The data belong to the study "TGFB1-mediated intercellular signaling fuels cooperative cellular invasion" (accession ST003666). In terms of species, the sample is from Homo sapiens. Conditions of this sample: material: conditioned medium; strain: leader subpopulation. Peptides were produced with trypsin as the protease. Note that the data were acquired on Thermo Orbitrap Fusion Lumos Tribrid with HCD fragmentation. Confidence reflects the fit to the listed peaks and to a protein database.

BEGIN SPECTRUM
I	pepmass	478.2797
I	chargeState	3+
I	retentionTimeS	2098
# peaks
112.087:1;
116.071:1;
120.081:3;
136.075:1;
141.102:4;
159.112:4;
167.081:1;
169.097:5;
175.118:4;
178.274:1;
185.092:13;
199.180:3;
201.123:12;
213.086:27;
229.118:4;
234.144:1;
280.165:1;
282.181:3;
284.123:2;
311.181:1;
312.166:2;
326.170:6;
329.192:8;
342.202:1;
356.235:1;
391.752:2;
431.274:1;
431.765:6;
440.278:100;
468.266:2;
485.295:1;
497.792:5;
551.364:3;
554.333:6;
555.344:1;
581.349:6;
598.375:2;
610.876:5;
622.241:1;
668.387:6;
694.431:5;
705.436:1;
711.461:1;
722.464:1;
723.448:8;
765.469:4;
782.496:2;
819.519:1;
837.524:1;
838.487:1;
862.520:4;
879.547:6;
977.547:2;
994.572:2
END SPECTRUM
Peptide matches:
1) PDIIDPAILRPGR (confidence 70%)
2) PDLLDPALLRPGR (confidence 15%)
Leucine and isoleucine cannot be told apart here.
Marked peaks for the first candidate: 175.12 [y1], 329.19 [y3], 485.30 [y4], 598.38 [y5], 711.46 [y6], 356.24 [y6^2], 782.50 [y7], 391.75 [y7^2], 879.55 [y8], 440.28 [y8^2], 994.57 [y9], 497.79 [y9^2], 554.33 [y10^2], 610.88 [y11^2], 668.39 [y12^2], 213.09 [b2], 326.17 [b3], 311.18 [y3-H2O], 312.17 [y3-NH3], 468.27 [y4-NH3], 581.35 [y5-NH3], 694.43 [y6-NH3], 765.47 [y7-NH3], 862.52 [y8-NH3], 431.77 [y8-NH3^2], 977.55 [y9-NH3], 185.09 [a2], 141.10 [PA-CO internal], 169.10 [PA internal], 201.12 [DI-CO internal], 229.12 [DI internal], 282.18 [PAI internal], 284.12 [DPA internal], 342.20 [DII internal], 551.36 [PAILR internal], 112.09 [imm(R-NH3)]